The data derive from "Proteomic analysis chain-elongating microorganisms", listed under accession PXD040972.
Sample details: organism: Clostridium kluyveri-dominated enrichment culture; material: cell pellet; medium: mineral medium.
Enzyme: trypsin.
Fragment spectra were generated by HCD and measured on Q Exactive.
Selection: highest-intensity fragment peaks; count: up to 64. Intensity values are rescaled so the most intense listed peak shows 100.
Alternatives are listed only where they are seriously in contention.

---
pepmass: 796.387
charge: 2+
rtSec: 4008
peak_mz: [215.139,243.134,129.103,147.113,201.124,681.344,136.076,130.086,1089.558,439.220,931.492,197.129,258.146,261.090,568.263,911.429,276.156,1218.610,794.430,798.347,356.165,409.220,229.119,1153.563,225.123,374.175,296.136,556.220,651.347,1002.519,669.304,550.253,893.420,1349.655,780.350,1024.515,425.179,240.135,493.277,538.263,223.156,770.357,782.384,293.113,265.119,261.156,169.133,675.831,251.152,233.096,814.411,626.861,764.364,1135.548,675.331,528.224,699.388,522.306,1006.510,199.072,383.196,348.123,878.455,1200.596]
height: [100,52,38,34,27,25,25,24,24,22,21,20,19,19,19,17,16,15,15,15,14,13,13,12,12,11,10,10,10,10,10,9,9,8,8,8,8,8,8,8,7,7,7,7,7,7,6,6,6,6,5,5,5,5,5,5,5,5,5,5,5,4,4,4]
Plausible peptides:
  ELMESAHIIEYEK: confident
Share of listed intensity explained: 79%
Bonds covered: 11 of 12
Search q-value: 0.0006
Precursor neutral mass: 1590.759 Da
Residues whose order the peaks leave open: E1-L2
Marked peaks: y1 at 147.11, y2 at 276.16, y3 at 439.22, y4 at 568.26, y5 at 681.34, y6 at 794.43, y7 at 931.49, y8 at 1002.52, y9 at 1089.56, y10 at 1218.61, y11 at 1349.66, y11++ at 675.33, b2 at 243.13, b3 at 374.18, b7 at 798.35, b8 at 911.43, b9 at 1024.52, b10 at 1153.56, y1-H2O at 129.10, y1-NH3 at 130.09, y2-H2O at 258.15, y4-H2O at 550.25, y10-H2O at 1200.60, b2-H2O at 225.12, b3-H2O at 356.17, b8-H2O at 893.42, b9-H2O at 1006.51, b10-H2O at 1135.55, a2 at 215.14, internal-HI-CO at 223.16, internal-ME-CO at 233.10, internal-HI at 251.15, internal-ME at 261.09, internal-EY-CO at 265.12, internal-EY at 293.11, internal-SAH at 296.14, internal-MES at 348.12, internal-SAHI at 409.22, internal-ESAH at 425.18, internal-HIIE at 493.28, imm(Y) at 136.08, y11++ isotope at 675.83